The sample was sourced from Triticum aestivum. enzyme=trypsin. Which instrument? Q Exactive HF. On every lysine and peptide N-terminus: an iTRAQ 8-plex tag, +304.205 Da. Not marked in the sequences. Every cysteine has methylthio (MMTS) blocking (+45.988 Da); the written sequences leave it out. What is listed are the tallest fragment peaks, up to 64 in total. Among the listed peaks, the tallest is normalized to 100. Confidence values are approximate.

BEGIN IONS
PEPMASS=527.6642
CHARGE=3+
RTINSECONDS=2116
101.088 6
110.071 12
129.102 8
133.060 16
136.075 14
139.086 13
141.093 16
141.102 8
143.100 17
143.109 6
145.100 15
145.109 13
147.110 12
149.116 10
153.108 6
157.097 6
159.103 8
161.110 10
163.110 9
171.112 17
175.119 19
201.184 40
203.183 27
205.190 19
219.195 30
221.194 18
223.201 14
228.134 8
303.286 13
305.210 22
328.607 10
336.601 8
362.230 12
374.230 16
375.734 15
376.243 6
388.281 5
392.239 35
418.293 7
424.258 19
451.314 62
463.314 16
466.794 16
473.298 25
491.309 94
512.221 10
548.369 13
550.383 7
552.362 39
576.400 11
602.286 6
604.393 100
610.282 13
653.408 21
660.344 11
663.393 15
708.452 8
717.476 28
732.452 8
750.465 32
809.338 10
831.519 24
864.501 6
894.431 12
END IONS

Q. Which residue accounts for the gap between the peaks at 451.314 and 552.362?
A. A residue mass of 101.048, that of threonine (T), matches the observed gap of 101.048.

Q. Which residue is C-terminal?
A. Lysine (K).

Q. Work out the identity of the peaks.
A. 228.13 internal IN, 305.21 cleaved tag, 375.73 y4 2+, 392.24 b1, 451.31 y1, 463.31 a2, 473.30 b2-H2O, 491.31 b2, 552.36 y2, 576.40 a3, 604.39 b3, 653.41 y3, 717.48 b4, 732.45 y4-H2O, 750.47 y4, 831.52 b5, 864.50 y5

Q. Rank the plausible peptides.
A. SVIINPTTK
Estimated confidence: almost certain

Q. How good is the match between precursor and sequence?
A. The error is -3.2 ppm relative to the theoretical m/z of 527.6659.

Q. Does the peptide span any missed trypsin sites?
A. None were missed.

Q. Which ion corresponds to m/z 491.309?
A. What appears at m/z 491.309 is b2, namely the first 2 residues (SV), charge 1+.

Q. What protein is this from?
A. Oxygen-evolving enhancer protein 2, chloroplastic (PSBP, Q00434), residues 133 to 141; the same sequence is also encoded elsewhere (other genes: 5).